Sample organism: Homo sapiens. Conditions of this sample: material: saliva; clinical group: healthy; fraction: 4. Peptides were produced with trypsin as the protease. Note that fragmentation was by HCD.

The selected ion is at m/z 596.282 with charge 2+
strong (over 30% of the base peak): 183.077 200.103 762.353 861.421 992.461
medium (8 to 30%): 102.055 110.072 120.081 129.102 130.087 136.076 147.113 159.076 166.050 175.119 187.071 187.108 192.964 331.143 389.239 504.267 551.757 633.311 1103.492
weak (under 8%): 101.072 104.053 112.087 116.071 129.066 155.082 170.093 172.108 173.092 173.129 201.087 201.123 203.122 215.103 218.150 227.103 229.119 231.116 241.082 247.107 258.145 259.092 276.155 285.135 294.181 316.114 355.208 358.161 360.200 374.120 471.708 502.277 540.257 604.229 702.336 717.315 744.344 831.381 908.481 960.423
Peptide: AQMVQ[+0.9840]EDLEK
Posterior probability: 0.99
Chemical formula: C49H82N12O20S | Intensity explained: 65% | Backbone bonds with an ion: 8 of 9 | Source protein: Moesin (MSN, P26038) | Position in protein: 449-458 | Organism: Homo sapiens | Stretches of unproven order: A1-Q2
Ion assignments: 101.07 immonium Q | 102.06 immonium E | 104.05 immonium M | 129.10 y1-H2O | 130.09 y1-NH3 | 147.11 y1 | 172.11 a2 | 183.08 b2-NH3 | 200.10 b2 | 201.12 int. VQ[+0.9840]-CO | 203.12 int. MV-CO | 229.12 int. VQ[+0.9840] | 231.12 int. MV | 241.08 int. Q[+0.9840]E-H2O | 258.15 y2-H2O | 259.09 int. Q[+0.9840]E | 276.16 y2 | 331.14 b3 | 358.16 int. VQ[+0.9840]E | 374.12 int. Q[+0.9840]ED | 389.24 y3 | 504.27 y4 | 551.76 y9-H2O²⁺ | 633.31 y5 | 744.34 y6-H2O | 762.35 y6 | 861.42 y7 | 992.46 y8 | 1103.49 y9-NH3